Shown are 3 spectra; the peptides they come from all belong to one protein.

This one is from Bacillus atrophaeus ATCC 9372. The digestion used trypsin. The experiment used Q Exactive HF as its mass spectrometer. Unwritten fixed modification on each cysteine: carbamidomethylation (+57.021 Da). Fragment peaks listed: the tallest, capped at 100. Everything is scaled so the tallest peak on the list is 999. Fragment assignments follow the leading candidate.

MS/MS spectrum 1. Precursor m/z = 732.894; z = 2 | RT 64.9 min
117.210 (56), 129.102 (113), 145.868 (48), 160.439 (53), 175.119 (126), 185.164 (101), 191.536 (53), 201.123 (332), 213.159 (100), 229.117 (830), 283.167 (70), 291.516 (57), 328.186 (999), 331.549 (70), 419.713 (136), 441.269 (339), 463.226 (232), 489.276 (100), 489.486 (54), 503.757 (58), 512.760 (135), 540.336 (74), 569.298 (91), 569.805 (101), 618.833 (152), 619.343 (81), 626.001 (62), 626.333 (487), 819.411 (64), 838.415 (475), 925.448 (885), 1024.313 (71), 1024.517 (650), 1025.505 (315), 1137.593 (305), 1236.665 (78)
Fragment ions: [(175.12, "y1 +R"), (489.28, "y5"), (626.33, "y6 +H"), (838.42, "y8 +PD"), (419.71, "y8(2+)"), (925.45, "y9 +S"), (463.23, "y9(2+)"), (1024.52, "y10 +V"), (512.76, "y10(2+)"), (1137.59, "y11 +I"), (569.30, "y11(2+)"), (1236.67, "y12 +V"), (618.83, "y12(2+)"), (229.12, "b2 +DI"), (328.19, "b3 +V"), (441.27, "b4 +I"), (540.34, "b5 +V"), (503.76, "y10-H2O(2+)"), (201.12, "a2"), (185.16, "internal IV-CO"), (213.16, "internal IV"), (569.81, "y11(2+)+i")]
Candidates, best first:
  DIVIVSPDHGGVTR	0.99

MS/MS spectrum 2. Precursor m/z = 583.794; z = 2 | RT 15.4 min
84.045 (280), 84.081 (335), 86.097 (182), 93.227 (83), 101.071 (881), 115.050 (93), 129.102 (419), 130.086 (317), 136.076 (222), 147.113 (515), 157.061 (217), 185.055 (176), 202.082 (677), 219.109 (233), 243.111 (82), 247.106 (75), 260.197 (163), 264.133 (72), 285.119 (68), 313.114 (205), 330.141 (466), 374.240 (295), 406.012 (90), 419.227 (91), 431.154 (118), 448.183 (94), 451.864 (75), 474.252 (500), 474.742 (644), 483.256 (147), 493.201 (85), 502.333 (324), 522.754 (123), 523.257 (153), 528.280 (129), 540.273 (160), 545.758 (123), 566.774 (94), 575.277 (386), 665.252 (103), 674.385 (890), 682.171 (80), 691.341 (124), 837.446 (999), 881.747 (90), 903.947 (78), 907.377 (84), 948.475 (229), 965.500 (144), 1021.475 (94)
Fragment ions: [(147.11, "y1 +K"), (260.20, "y2 +L"), (374.24, "y3 +N"), (502.33, "y4 +K"), (674.39, "y6 +GD"), (837.45, "y7 +Y"), (419.23, "y7(2+)"), (965.50, "y8 +Q"), (483.26, "y8(2+)"), (540.27, "y9(2+) +N"), (202.08, "b2 +SN"), (330.14, "b3 +Q"), (493.20, "b4 +Y"), (665.25, "b6 +GD"), (907.38, "b8 +KN"), (129.10, "y1-H2O"), (130.09, "y1-NH3"), (948.48, "y8-NH3"), (474.25, "y8-H2O(2+)"), (474.74, "y8-NH3(2+)"), (185.06, "b2-NH3"), (313.11, "b3-NH3"), (575.28, "precursor-NH3(2+)"), (84.05, "imm(Q-NH3)"), (84.08, "imm(K-NH3)"), (86.10, "imm(L/I)"), (101.07, "imm(Q)"), (136.08, "imm(Y)")]
Candidates, best first:
  SNQYGDKNLK	0.99

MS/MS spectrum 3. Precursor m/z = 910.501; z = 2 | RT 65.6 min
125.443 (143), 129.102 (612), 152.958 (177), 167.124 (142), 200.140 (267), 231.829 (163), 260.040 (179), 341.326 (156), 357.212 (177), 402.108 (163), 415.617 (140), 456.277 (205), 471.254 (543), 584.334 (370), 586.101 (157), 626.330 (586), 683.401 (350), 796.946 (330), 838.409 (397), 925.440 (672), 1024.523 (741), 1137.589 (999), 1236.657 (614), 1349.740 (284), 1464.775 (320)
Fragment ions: [(626.33, "y6"), (838.41, "y8 +PD"), (925.44, "y9 +S"), (1137.59, "y11 +IV"), (1236.66, "y12 +V"), (1349.74, "y13 +I"), (1464.78, "y14 +D"), (471.25, "b4"), (584.33, "b5 +I"), (683.40, "b6 +V"), (200.14, "a2"), (357.21, "internal LKD"), (456.28, "internal KDIV")]
Candidates, best first:
  NLKDIVIVSPDHGGVTR	0.99

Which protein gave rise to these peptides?
Ribose-phosphate pyrophosphokinase (prs, A0ABM5M3B0).

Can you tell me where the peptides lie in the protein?
SNQYGDKNLK (2-11), NLKDIVIVSPDHGGVTR (165-181), DIVIVSPDHGGVTR (168-181).

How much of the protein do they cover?
27 of 317 residues, which is 9%.